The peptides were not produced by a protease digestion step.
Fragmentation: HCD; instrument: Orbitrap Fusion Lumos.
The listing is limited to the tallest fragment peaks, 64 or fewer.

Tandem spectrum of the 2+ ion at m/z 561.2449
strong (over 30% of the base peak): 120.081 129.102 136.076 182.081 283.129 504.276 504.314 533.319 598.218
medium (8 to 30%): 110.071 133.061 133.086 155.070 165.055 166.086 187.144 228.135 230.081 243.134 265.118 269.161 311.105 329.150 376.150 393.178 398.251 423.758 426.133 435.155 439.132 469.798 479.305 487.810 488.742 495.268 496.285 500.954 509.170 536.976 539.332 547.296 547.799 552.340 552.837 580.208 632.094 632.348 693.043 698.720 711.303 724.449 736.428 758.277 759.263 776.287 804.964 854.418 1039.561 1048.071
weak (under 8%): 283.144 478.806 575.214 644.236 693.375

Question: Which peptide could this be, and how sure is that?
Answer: YM[Oxidation]DTAIQTY [secure, 99%]

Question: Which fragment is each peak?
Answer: y1 182.081; y2 283.129; b2 311.105; b3 426.133; b5 598.218; b6 711.303; y2-H2O 265.118; y3-H2O 393.178; b4-H2O 509.170; b5-H2O 580.208; internal M[Oxidation]DTA 435.155; Imm-Y 136.076

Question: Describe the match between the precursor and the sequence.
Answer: Calc. m/z 561.2446, error +0.5 ppm.

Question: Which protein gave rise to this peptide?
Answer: Trafficking protein particle complex subunit 8 (TRAPPC8, Q9Y2L5), residues 484 to 492.

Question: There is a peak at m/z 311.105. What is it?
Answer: Assignment for m/z 311.105: b2, i.e. the first 2 residues (YM), charge 1+.

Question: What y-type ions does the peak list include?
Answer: y1 and y2.